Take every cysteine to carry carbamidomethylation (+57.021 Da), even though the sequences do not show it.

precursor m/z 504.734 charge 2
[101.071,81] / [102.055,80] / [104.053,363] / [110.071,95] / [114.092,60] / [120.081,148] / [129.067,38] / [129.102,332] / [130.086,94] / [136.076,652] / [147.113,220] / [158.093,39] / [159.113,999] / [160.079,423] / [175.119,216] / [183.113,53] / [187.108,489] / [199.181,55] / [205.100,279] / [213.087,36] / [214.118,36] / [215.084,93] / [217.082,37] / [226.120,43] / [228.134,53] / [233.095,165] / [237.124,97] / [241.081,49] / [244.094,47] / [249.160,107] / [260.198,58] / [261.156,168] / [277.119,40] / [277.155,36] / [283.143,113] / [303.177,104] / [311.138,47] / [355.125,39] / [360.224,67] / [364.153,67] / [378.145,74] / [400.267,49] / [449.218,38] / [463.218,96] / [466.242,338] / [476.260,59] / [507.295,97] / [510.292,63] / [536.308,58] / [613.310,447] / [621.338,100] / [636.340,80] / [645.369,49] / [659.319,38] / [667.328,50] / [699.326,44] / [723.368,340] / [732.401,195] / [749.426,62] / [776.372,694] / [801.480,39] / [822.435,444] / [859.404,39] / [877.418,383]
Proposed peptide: MTYFYGAR - 99%
Matched intensity: 43%
Backbone bonds with an ion: 6 of 7
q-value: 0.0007
Taxon: Bacteroides intestinalis
Precursor neutral mass: 1007.453 Da
Order not fixed by the main ion series: G6-A7
Explained peaks: 175.119 y1, 303.177 y3, 466.242 y4, 613.310 y5, 776.372 y6, 877.418 y7, 233.095 b2, 158.093 y1-NH3, 449.218 y4-NH3, 859.404 y7-H2O, 215.084 b2-H2O, 378.145 b3-H2O, 205.100 a2, 101.071 GA-CO internal, 129.067 GA internal, 283.143 YF-CO internal, 311.138 YF internal, 104.053 imm M, 120.081 imm F, 136.076 imm Y
Probably mixed in: SVVSEFVNK, charge 2, m/z 504.77; its peaks: 147.113 y1, 187.108 b2, 261.156 y2, 360.224 y3, 507.295 y4, 723.368 y6, 822.435 y7

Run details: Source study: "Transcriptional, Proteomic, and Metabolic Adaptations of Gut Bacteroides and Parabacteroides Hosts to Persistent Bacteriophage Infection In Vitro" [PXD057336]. Protein cleavage by trypsin. Measured on Orbitrap Exploris 480 (HCD).